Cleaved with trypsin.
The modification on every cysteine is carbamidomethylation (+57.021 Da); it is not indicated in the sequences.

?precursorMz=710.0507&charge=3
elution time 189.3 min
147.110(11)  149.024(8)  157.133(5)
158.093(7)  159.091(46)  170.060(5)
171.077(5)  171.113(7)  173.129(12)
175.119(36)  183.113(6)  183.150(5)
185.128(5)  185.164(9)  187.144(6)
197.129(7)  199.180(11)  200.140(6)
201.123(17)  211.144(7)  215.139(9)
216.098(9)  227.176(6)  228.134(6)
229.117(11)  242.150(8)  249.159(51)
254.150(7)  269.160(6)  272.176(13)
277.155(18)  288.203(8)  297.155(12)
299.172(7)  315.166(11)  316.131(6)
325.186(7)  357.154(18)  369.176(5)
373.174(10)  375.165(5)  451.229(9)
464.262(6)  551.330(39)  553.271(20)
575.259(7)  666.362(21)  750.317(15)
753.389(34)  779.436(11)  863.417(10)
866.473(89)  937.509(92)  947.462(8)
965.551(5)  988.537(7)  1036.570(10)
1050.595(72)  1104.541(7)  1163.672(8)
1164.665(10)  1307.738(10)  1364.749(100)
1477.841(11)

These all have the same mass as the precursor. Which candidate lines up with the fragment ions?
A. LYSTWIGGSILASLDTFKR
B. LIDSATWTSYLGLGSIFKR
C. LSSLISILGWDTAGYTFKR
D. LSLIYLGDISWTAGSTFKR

A; LYSTWIGGSILASLDTFKR. Matches (b and y ions) = 12 for A, 2 for B, 3 for C and 3 for D.

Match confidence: firm
Peaks accounted for:
1364.749  y13
937.509  y8
866.473  y7
1050.595  y9
249.159  a2
159.091  imm. W
551.330  y4
175.119  y1
666.362  y5
357.154  internal-STW-18
277.155  b2
201.123  internal-SI
173.129  internal-SI-28
315.166  internal-IGGS
199.180  internal-IL-28
1477.841  y14
229.117  internal-LD
779.436  y6
1307.738  y12
947.462  b9-18
1163.672  y10
171.113  internal-IG
158.093  y1-17
228.134  internal-IGG
227.176  internal-IL
183.113  internal-SI-18
157.133  internal-LA-28
375.165  internal-STW
185.128  internal-LA